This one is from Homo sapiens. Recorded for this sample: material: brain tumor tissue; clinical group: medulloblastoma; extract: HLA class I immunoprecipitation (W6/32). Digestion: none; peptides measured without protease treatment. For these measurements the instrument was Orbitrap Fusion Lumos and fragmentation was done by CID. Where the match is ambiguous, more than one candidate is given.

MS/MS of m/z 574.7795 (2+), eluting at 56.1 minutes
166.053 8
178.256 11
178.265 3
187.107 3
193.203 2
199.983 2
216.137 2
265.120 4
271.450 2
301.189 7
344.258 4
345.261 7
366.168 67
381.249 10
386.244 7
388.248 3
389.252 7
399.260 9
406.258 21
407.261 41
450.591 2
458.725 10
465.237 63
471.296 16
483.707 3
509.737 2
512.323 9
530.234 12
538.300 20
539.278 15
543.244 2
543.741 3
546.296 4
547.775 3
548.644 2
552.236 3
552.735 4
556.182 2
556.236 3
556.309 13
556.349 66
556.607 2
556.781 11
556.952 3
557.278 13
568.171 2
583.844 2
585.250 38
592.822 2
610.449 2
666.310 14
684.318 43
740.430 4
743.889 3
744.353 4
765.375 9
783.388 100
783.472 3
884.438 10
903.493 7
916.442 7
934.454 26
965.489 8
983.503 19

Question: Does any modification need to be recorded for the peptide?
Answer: Yes. Modification list: oxidation on M11.

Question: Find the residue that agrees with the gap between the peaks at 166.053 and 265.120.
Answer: Subtraction gives 99.067, which matches the residue mass of valine (V) (99.068).

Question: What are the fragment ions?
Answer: y1 +M(+15.99) at 166.053 | y2 +V at 265.120 | y3 +T at 366.168 | y4 +V at 465.237 | y9 at 934.454 | b6 at 585.250 | b7 +V at 684.318 | b8 +V at 783.388 | b9 +T at 884.438 | b10 +V at 983.503 | y5-H2O at 546.296 | y9-H2O at 916.442 | b7-H2O at 666.310 | b8-H2O at 765.375 | b10-H2O at 965.489 | a2 at 187.107 | internal VVTV at 399.260

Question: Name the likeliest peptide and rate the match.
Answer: DVPDGTVVTVM(+15.99)
Probability correct: 99%

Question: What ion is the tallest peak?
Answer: m/z: 783.388 | Ion: b8 | Description: the first 8 residues (DVPDGTVV), charge 1+

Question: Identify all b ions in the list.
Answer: b6, b7, b8, b9 and b10.

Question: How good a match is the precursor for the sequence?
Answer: Computed m/z 574.7788, giving +1.2 ppm error.